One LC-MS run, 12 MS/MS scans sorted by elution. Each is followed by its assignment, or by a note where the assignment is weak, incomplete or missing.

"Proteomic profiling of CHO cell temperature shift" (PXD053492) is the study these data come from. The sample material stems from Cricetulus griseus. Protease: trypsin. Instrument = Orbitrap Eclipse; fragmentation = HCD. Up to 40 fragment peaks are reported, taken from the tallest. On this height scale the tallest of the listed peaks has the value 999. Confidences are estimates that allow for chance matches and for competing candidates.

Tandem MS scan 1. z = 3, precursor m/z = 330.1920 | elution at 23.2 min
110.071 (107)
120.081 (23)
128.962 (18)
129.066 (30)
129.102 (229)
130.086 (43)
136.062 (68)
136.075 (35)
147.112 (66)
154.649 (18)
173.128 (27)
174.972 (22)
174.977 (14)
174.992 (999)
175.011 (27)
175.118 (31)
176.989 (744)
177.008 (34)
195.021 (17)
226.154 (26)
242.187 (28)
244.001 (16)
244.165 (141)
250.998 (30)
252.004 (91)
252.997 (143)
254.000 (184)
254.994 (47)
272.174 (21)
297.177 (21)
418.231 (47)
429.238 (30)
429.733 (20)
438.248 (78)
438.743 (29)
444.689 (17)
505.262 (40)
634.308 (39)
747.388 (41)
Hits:
- LKLESSSPK (99%)
Bond coverage: 7 of 8 | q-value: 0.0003
Peak assignments:
y1-H2O	129.102
y2	244.165
y8++	438.248
y1	147.112
y4	418.231
y1-NH3	130.086
y7	747.388
y5	505.262
y6	634.308
y8-H2O++	429.238
b2	242.187
y2-H2O	226.154
y8-NH3++	429.733

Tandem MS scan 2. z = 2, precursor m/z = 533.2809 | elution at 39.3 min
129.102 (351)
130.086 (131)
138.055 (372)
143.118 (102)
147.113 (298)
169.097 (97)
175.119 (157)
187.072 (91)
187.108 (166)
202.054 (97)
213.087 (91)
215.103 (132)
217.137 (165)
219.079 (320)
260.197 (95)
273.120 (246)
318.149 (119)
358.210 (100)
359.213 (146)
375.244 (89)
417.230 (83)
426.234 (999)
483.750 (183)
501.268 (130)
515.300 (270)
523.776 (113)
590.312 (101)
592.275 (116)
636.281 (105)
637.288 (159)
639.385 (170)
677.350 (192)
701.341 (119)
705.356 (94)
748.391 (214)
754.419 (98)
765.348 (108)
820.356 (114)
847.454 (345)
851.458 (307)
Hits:
- VDPDHELIK (99%)
Bond coverage: 6 of 8 | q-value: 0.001
Peak assignments:
y7++	426.234
y1-H2O	129.102
y7	851.458
y1	147.113
y8++	483.750
y5	639.385
a2	187.108
b2	215.103
y1-NH3	130.086
PDHEL internal	592.275
y6	754.419
y2	260.197
PDHELI internal	705.356
y7-H2O++	417.230

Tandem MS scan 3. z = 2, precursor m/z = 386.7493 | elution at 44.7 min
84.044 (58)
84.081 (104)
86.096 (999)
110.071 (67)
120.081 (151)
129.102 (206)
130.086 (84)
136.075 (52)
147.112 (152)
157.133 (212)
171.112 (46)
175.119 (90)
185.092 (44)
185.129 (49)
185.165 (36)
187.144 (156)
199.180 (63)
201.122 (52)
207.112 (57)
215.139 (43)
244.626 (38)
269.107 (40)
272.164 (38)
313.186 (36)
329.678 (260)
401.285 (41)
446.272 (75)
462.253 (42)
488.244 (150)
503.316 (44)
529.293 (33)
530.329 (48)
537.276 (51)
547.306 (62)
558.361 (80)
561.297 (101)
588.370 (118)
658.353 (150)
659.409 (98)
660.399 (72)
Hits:
- LGVIDKK (75%)
Peak assignments:
imm(L/I)	86.096
y1-H2O	129.102
y1	147.112
imm(K-NH3)	84.081
y6	659.409
y1-NH3	130.086
b2	171.112
y4	503.316

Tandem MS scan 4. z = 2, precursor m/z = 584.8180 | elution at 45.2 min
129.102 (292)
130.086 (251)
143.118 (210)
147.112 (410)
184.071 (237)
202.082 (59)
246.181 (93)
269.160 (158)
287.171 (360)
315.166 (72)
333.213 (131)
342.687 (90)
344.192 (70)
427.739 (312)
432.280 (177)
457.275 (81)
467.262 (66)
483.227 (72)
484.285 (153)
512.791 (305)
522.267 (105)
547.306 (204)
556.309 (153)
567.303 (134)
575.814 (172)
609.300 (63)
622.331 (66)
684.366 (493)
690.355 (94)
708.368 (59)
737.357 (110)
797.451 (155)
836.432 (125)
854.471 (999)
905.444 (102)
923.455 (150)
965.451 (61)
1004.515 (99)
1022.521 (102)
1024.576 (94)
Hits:
- GSGIGLHDVSVK (99%)
Bond coverage: 11 of 11 | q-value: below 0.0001
Peak assignments:
y8	854.471
y6	684.366
y1	147.112
a4	287.171
y8++	427.739
y10++	512.791
y1-H2O	129.102
y1-NH3	130.086
b3-H2O	184.071
y5	547.306
y4	432.280
p-H2O++	575.814
y7	797.451
y9++	484.285
y11++	556.309
b10	923.455
y3	333.213
b9	836.432
b8	737.357
b11	1022.521
b10-H2O	905.444
b11-H2O	1004.515
y10	1024.576
y2	246.181
y6++	342.687
b4	315.166
b7	622.331
b6-H2O	467.262
b3	202.082

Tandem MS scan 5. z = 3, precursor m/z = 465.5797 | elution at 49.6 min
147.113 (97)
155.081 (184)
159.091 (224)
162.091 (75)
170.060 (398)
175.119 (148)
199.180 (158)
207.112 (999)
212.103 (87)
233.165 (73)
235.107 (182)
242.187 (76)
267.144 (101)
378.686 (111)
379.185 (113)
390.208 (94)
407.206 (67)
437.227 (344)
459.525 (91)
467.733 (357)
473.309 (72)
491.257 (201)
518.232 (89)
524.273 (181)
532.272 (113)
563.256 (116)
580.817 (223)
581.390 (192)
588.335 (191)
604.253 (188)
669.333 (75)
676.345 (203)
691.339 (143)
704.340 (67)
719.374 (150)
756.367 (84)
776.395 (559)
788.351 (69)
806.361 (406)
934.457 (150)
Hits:
- SFLLKDAETSQR (99%)
Bond coverage: 8 of 11 | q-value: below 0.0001
Peak assignments:
a2	207.112
y7	806.361
y8++	467.733
y10++	580.817
y4	491.257
b2	235.107
y9++	524.273
y8	934.457
y1	175.119
y6	691.339
y3	390.208
LK internal	242.187
y7-H2O	788.351
Another precursor seems to contribute: GPGMDVNLK (2+), giving y1 147.113, b2 155.081, b3 212.103, y4 473.309, y5 588.335, y6 719.374, y7 776.395

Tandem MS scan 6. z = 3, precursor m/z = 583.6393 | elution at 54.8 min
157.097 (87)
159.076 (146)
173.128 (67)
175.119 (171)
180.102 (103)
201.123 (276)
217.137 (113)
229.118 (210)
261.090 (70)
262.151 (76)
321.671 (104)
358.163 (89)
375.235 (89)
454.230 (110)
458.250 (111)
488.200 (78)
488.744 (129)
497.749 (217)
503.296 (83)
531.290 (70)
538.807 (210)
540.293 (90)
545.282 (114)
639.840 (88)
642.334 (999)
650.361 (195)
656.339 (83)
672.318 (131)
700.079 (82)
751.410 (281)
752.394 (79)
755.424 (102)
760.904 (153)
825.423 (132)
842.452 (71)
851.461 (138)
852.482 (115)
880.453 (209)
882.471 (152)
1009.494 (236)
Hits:
- VEELKGHNSLPSPWR (99%)
Bond coverage: 10 of 14 | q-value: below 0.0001
Peak assignments:
y5	642.334
a2	201.123
b9++	497.749
b2	229.118
y1	175.119
y13++	760.904
y14++	825.423
b9-H2O++	488.744
y4	545.282
y3	458.250
b8++	454.230
y5++	321.671
y6	755.424
b3	358.163
y11++	639.840
y13-NH3++	752.394
y7	842.452

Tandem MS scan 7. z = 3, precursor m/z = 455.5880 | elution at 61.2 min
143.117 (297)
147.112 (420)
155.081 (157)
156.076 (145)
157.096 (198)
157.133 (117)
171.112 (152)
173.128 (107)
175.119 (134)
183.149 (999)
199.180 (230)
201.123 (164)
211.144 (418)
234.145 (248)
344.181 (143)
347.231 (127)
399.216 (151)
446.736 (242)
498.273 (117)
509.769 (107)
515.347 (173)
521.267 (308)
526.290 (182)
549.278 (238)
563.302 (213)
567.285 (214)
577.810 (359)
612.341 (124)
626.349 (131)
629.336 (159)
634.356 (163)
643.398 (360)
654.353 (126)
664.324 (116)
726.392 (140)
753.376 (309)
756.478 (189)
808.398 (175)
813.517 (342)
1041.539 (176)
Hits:
- IAELDLQLQHGK (60%)
- GAYEVARASLLSK (10%)
Another sequence also explains some of the peaks.
Peak assignments (best match):
y1	147.112
y9++	526.290
y11++	626.349
a2	157.133

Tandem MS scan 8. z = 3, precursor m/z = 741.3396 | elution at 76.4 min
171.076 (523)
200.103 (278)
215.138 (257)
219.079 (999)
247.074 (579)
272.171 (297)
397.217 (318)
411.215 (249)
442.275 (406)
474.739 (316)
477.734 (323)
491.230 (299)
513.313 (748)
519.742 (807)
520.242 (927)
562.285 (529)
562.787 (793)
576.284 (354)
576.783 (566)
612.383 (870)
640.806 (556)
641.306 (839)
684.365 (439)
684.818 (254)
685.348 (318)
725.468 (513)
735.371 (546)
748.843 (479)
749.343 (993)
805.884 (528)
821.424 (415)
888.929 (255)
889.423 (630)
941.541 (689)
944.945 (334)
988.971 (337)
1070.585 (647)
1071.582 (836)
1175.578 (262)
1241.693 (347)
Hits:
- DMAQMNDLQAQLEESNKEK (60%)
Peak assignments:
a2	219.079
b2	247.074
y10	1175.578
y15++	888.929

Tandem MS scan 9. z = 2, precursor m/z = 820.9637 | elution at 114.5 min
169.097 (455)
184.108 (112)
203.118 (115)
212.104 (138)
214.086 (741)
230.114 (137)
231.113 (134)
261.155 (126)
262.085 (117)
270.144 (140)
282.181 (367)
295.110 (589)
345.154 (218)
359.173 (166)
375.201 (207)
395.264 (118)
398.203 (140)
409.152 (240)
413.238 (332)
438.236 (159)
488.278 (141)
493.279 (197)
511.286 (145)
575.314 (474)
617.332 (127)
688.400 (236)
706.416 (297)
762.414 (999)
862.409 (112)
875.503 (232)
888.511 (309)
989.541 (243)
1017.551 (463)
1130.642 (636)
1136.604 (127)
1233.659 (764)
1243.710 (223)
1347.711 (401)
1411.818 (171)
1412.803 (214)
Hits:
- GATPAILESLISINNK (99%)
Bond coverage: 10 of 15 | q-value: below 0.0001
Peak assignments:
y10	1130.642
y5	575.314
y9	1017.551
PAI internal	282.181
y8	888.511
y13++	706.416
y6	688.400
y11	1243.710
y3	375.201
b6-H2O	493.279
y13	1411.818
b6	511.286
y4	488.278
b5	398.203
ATP internal	270.144
b3-H2O	212.104
b3	230.114
y2	261.155
PAIL internal	395.264
Another precursor seems to contribute: FM[Oxidation]NPFNLPNLYQK (2+), giving b2 295.110, b3 409.152, y3 438.236, y6 762.414, y7 875.503, y8 989.541, y9 1136.604, y10 1233.659, y11 1347.711

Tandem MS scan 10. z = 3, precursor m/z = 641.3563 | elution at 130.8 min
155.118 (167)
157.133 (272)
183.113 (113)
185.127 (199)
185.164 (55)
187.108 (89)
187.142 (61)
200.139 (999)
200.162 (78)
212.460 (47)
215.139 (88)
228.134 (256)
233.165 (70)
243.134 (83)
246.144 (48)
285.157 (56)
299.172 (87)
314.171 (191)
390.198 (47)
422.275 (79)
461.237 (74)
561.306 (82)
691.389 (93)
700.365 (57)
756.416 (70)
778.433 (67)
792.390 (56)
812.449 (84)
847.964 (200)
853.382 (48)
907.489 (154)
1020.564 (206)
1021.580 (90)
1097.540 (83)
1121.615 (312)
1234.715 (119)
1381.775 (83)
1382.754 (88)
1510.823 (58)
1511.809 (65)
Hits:
- NIAIEFLTLENEIFKK (99%)
Bond coverage: 10 of 15 | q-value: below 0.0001 | Source protein: Structural maintenance of chromosomes protein (Smc4, A0A8C2MZE3) | Species: Cricetulus griseus
Peak assignments:
a2	200.139
y9	1121.615
IA-CO internal	157.133
b2	228.134
y8	1020.564
y14++	847.964
IA internal	185.127
AIE internal	314.171
y7	907.489
y10	1234.715
y11++	691.389
LT internal	215.139
b3	299.172
y13++	812.449
y11	1381.775
IE internal	243.134
y9++	561.306
y3	422.275
AIEF internal	461.237
y6	778.433
LT-CO internal	187.142
y12	1510.823

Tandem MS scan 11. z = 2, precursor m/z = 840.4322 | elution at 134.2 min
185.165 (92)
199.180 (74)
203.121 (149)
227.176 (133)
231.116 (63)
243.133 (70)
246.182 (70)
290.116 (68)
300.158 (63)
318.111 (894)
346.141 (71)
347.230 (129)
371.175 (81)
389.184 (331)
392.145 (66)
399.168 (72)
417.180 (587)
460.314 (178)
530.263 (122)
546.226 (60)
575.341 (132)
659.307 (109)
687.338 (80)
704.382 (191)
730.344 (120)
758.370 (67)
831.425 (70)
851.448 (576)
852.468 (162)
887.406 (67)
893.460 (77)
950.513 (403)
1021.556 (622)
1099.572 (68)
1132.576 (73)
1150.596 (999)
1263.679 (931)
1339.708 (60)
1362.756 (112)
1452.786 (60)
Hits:
- ADMVIEAVFEDLTVK (99%)
Bond coverage: 11 of 14 | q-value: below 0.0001 | Source protein: Trifunctional enzyme subunit alpha, mitochondrial (Hadha, G3GXQ3) | Species: Cricetulus griseus
Peak assignments:
y10	1150.596
y11	1263.679
b3	318.111
y9	1021.556
b4	417.180
y7	851.448
y8	950.513
a4	389.184
y6	704.382
y4	460.314
MV-CO internal	203.121
y5	575.341
y3	347.230
b5	530.263
b7	730.344
y12	1362.756
b6	659.307
y10-H2O	1132.576
b4-H2O	399.168
DMV internal	346.141
y2	246.182
p-H2O++	831.425
IE internal	243.133
a3	290.116
FED internal	392.145
MV internal	231.116
EAV internal	300.158

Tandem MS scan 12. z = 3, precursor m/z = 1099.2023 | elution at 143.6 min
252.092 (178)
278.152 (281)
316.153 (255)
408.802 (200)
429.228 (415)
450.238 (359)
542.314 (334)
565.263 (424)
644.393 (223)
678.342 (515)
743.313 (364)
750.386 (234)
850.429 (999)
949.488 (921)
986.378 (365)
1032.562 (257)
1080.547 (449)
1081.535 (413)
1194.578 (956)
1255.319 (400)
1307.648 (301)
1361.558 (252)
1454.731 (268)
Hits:
- ISLDLLSNPLC[Carbamidomethyl]EQDQDFLNMVTALDTAMK (90%)
Bond coverage: 12 of 28 | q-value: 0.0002 | Source protein: Bridging integrator 3 (Bin3, A0A9J7HFG0) | Species: Cricetulus griseus
Peak assignments:
y8	850.429
y11	1194.578
y9	949.488
y6	678.342
y10	1080.547
y5	565.263
b4	429.228
y4	450.238
b5	542.314
y12	1307.648
y2	278.152
y13	1454.731